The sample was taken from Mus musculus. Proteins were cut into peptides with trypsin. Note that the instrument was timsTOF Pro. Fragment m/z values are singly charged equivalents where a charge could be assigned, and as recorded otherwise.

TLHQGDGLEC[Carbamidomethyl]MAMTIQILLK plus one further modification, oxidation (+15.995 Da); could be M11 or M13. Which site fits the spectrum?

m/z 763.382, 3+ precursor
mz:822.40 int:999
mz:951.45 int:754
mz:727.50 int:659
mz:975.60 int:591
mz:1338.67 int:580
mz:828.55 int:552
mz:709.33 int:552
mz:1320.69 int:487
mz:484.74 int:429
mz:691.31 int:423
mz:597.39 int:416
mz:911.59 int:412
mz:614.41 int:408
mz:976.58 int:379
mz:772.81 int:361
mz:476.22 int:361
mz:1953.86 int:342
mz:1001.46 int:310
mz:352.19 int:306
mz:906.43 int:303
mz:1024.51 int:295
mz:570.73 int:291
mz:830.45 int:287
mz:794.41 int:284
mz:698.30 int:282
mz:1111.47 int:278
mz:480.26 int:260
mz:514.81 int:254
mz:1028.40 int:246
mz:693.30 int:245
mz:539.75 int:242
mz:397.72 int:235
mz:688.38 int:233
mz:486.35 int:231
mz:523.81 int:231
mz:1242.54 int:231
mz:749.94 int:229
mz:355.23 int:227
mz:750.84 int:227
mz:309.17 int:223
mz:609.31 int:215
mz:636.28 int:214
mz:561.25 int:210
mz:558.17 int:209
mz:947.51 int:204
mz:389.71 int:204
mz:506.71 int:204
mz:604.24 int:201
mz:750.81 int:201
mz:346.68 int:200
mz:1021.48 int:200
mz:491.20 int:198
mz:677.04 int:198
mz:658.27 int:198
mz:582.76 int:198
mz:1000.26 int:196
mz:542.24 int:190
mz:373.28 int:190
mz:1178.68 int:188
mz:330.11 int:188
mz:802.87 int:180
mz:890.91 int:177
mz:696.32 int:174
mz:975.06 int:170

Site: M13. Peptide: TLHQGDGLEC[Carbamidomethyl]MAM[Oxidation]TIQILLK. On the basis of y(9) 2+ at 523.81, y(8) at 975.60 and b(11) at 1242.54, the site that fits is M13, not M11.

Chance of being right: 0.90
Not ruled out: TLHQGDGLEC[Carbamidomethyl]M[Oxidation]AMTIQILLK [0.05]
Assignments, assuming the first:
mz,ion
352.19,b(3)
355.23,int. IQI
373.28,y(3)
476.22,b(9) 2+
480.26,b(4)
486.35,y(4)
514.81,y(9)-H2O 2+
523.81,y(9) 2+
597.39,y(5)-NH3
614.41,y(5)
691.31,b(7)-H2O
709.33,b(7)
727.50,y(6)
772.81,b(14)-NH3 2+
794.41,a(8)
822.40,b(8)
828.55,y(7)
911.59,y(8)-CH4SO
951.45,b(9)
975.60,y(8)
1111.47,b(10)
1242.54,b(11)
1320.69,y(11)-NH3